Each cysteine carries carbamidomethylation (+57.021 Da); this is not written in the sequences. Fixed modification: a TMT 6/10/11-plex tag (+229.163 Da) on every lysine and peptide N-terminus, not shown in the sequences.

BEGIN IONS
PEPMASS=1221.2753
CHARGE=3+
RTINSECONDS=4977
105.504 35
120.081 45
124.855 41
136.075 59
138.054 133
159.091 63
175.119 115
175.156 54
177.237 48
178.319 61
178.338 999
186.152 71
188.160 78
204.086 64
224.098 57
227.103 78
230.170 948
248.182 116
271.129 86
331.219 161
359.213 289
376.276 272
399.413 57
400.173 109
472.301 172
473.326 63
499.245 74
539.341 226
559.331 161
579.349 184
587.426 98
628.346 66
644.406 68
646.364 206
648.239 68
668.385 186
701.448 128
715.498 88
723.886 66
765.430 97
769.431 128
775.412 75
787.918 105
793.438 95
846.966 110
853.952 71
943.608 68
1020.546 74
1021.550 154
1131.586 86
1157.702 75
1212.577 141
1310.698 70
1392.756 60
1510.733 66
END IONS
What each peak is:
- imm(F), 120.081
- imm(Y), 136.075
- tag ion, 230.170
- a1, 331.219
- b1, 359.213
- y1, 376.276
- b2, 472.301
- y2, 539.341
- b3, 559.331
- b4-H2O, 628.346
- b4, 646.364
- y3, 668.385
- y4, 769.431
- b5-H2O, 775.412
- b5, 793.438
- b11++, 846.966
- b7, 1021.550
- y7, 1131.586
- y10, 1510.733
Match: ELSSFIDKGQELCADYSENTFTEYK
Conf.: 99%
Other possibilities: none in contention
Mods: only the fixed ones | Precursor mass error: -2.0 ppm | Cleavages seen: 13 of 24 | Protein match: Vitamin D-binding protein (GC, P02774) | Protein positions: 395-419 | Organism: Homo sapiens

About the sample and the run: The sample was obtained from Homo sapiens. The study screens proteins in lower extremity arteries from patients with type 2 diabetes and from non-diabetic controls to find therapeutic targets for diabetic vascular complications. Three diabetic and three control artery samples, obtained at amputation, were labelled with a 6-plex TMT and measured together in repeated injections. Experimental condition: material: lower extremity artery. Digestion enzyme: trypsin. Instrument: TripleTOF 5600 (fragmentation by HCD).